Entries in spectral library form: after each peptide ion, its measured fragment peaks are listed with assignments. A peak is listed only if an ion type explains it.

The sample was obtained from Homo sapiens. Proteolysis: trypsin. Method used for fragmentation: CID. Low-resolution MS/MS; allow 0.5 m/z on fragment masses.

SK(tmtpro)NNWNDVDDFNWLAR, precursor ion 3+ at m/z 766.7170
BEGIN PEAKS
(467.82 29) b(5)^2
(582.42 27) b(7)^2
(632.12 28) b(8)^2
(634.55 19) b(3)
(747.14 43) b(10)^2
(748.65 54) b(4)
(806.56 28) y(6)
(921.45 23) y(7)
(961.76 33) b(13)-H2O^2
(970.47 31) b(13)^2
(1036.62 100) y(8)
(1037.69 24) y(8) 13C
(1062.59 29) b(15)^2
(1135.69 42) y(9)
(1250.75 26) y(10)
(1364.77 29) y(11)
(1377.94 28) b(9)
END PEAKS
ID confidence: 98%

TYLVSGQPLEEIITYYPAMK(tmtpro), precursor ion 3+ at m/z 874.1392
BEGIN PEAKS
(375.84 26) y(4)^2
(378.25 3) b(3)
(451.37 18) y(1)
(457.26 13) y(5)^2
(477.31 4) b(4)
(582.40 13) y(2)
(583.39 3) y(2) 13C
(589.57 4) y(7)^2
(653.47 8) y(3)
(666.09 6) b(12)^2
(722.68 8) b(13)^2
(749.52 13) b(7)
(750.53 100) y(4)
(751.54 34) y(4) 13C
(763.90 11) b(14)-H2O^2
(773.16 9) b(14)^2
(845.79 88) b(15)-H2O^2
(854.75 14) b(15)^2
(913.58 21) y(5)
(914.57 10) y(5) 13C
(936.33 51) b(16)^2
(1085.82 8) b(19)^2
(1177.70 4) y(7)
(1330.86 3) b(12)
(1443.89 4) b(13)
(1708.04 4) b(15)
(1871.14 4) b(16)
(1872.08 7) y(13)
(1873.04 3) y(13) 13C
END PEAKS
ID confidence: 99%

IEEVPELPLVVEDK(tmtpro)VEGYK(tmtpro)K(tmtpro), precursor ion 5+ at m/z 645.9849
BEGIN PEAKS
(451.39 100) y(1)
(452.34 22) y(1) 13C
(471.31 18) b(4)
(552.58 83) y(4)^2
(560.22 14) b(10)^2
(568.46 63) b(5)
(617.13 62) y(5)^2
(810.54 14) b(7)
END PEAKS
ID confidence: 99%